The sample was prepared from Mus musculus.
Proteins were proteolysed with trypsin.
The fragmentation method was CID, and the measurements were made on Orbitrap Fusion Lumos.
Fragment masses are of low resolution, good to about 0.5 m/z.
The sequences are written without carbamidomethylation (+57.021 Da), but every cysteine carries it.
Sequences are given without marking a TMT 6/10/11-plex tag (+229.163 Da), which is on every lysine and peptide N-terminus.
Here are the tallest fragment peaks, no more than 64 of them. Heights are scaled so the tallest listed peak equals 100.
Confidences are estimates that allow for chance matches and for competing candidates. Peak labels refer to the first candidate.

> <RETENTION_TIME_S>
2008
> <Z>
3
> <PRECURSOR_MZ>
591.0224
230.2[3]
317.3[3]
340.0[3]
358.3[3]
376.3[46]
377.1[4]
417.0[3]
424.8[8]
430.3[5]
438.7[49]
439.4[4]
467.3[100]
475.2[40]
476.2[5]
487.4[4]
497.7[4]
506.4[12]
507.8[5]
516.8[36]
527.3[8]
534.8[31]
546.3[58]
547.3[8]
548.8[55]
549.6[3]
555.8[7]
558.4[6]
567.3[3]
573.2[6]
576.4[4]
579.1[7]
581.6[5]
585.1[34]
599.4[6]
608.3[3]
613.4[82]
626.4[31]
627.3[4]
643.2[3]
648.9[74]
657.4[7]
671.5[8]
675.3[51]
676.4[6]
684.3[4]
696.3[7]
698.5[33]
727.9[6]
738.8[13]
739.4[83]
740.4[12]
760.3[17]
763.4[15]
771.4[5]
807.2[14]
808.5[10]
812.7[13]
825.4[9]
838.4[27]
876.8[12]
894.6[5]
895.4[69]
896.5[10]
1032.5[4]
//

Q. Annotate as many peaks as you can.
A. y1 +K at 376.3 | y2 +V at 475.2 | y3 +A at 546.3 | y4 +E at 675.3 | y5 +Y at 838.4 | y6 +G at 895.4 | y7 +H at 1032.5 | y7 2+ at 516.8 | y8 2+ +L at 573.2 | b3 +PTV at 527.3 | b4 +V at 626.4 | b5 +L at 739.4 | b6 2+ +H at 438.7 | b7 2+ +G at 467.3 | b8 2+ +Y at 548.8 | b9 2+ +E at 613.4 | b10 2+ +A at 648.9 | b11 2+ +V at 698.5 | y4-H2O at 657.4 | b4-H2O at 608.3 | p-H2O 3+ at 585.1 | y1 isotope at 377.1 | y2 isotope at 476.2 | y3 isotope at 547.3 | b4 isotope at 627.3 | y4 isotope at 676.4 | b5 isotope at 740.4 | y6 isotope at 896.5

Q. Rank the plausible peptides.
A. PTVVLHGYEAVK
Certainty: 0.99

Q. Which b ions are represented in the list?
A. b3, b4, b5, b6, b7, b8, b9, b10 and b11.

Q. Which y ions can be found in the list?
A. y1, y2, y3, y4, y5, y6, y7 and y8.

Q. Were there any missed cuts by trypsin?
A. It has none.

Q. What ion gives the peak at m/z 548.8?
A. m/z 548.8 represents b8 2+, namely the first 8 residues (PTVVLHGY), charge 2+.